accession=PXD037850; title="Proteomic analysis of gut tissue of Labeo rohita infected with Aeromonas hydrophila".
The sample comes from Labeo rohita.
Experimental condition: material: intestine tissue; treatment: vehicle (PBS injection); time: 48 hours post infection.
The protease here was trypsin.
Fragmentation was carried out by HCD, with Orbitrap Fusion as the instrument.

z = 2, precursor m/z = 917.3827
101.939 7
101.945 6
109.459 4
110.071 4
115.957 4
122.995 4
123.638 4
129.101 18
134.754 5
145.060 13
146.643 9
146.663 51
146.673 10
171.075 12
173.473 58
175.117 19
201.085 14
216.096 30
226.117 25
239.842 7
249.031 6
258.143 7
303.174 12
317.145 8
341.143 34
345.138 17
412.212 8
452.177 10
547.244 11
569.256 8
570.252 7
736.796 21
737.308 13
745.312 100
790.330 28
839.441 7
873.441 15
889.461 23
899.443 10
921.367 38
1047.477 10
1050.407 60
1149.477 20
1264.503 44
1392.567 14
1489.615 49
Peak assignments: 745.312 [y12(2+)]; 1050.407 [y8]; 1489.615 [y12]; 1264.503 [y10]; 921.367 [y7]; 341.143 [int. PQD]; 216.096 [b3]; 790.330 [y6]; 226.117 [int. PQ]; 736.796 [y12-17(2+)]; 1149.477 [y9]; 175.117 [y1]; 345.138 [b4]; 1392.567 [y11]; 201.085 [int. AE]; 145.060 [b2]; 303.174 [y2]; 547.244 [y4]; 569.256 [int. PQDVE]; 317.145 [a4]; 570.252 [b6]
Plausible peptides: {"SGAEPQDVEMNEDEQR": 0.99}
Formula: C71H112N22O33S | Mass error: +1.4 ppm | Explained intensity: 65% | Bonds covered: 12 of 15 | Taxon: Labeo rohita | Measured neutral mass: 1832.751 Da | Residues whose order the peaks leave open: S1-G2, N11-E12, D13-E14